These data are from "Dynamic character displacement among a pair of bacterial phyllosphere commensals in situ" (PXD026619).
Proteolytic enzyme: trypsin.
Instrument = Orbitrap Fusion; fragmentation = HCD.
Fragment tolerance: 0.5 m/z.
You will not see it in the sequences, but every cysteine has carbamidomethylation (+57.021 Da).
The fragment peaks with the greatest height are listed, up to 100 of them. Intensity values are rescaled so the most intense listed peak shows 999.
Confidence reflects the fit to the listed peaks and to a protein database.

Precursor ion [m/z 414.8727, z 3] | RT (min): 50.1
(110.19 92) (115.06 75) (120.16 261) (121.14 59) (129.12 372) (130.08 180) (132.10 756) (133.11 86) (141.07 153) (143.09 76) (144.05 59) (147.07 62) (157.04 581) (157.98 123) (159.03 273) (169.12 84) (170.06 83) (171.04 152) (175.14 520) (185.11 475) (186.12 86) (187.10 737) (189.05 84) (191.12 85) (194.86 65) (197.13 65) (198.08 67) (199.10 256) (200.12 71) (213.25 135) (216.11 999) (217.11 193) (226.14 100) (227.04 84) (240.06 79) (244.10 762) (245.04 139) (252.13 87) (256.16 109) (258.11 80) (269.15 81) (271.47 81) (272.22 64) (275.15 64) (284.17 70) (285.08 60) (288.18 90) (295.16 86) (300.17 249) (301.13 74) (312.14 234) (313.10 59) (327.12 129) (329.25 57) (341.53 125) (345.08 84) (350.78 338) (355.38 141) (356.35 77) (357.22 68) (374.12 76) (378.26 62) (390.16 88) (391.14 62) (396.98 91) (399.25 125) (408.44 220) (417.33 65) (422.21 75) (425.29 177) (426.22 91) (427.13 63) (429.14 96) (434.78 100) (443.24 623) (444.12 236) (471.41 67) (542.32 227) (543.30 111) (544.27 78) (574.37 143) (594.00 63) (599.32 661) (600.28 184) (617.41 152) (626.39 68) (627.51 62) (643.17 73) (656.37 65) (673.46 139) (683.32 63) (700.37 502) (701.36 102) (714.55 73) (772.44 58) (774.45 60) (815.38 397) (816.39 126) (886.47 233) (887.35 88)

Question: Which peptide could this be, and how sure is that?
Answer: GWIADTGVMHR (confident, 99%)

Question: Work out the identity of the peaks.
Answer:
m/z 175.14: y(1)
m/z 312.14: y(2)
m/z 443.24: y(3)
m/z 542.32: y(4)
m/z 599.32: y(5)
m/z 300.17: y(5)^2+
m/z 700.37: y(6)
m/z 350.78: y(6)^2+
m/z 815.38: y(7)
m/z 408.44: y(7)^2+
m/z 886.47: y(8)
m/z 244.10: b(2)
m/z 295.16: y(2)-17
m/z 226.14: b(2)-18
m/z 216.11: a(2)
m/z 329.25: a(3)
m/z 157.04: y(1)-18 or y(2)^2+
m/z 110.19: immonium H
m/z 159.03: immonium W
m/z 444.12: y(3) isotope
m/z 600.28: y(5) isotope
m/z 816.39: y(7) isotope
m/z 887.35: y(8) isotope

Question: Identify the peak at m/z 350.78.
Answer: The peak at m/z 350.78 is the ion y(6)^2+, which here means the last 6 residues (TGVMHR), charge 2+.

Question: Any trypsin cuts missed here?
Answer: None.